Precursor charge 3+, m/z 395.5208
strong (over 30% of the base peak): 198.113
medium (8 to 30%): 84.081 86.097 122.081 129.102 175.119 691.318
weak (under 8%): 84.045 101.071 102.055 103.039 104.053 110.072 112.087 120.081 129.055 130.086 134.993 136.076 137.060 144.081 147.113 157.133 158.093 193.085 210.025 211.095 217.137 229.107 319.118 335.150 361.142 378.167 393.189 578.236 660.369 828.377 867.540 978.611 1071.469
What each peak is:
175.119	y1
335.150	y3
578.236	y5
691.318	y6
828.377	y7
1071.469	y9
158.093	y1-NH3
84.045	imm E-H2O
86.097	imm L/I
102.055	imm E
110.072	imm H
112.087	imm R-NH3
Matches:
  INEHLNEGCR [near certain, 99%]
Modifications: none
Formula: C47H77N17O17S
Bond coverage: 6 of 9
From protein: ER-derived vesicles protein ERV46 (ERV46, P39727)
Location: 198-207
Organism: Saccharomyces cerevisiae
Observed mass: 1183.541 Da
Residues the ladder does not order: N2-E3, N6-E7, G8-C9

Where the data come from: Species listed for the study: Chlamydomonas reinhardtii and Saccharomyces cerevisiae. Proteolytic enzyme: trypsin. Run on Q Exactive HF. Multiply charged fragments may be listed at their singly charged m/z, since the data were charge-deconvoluted.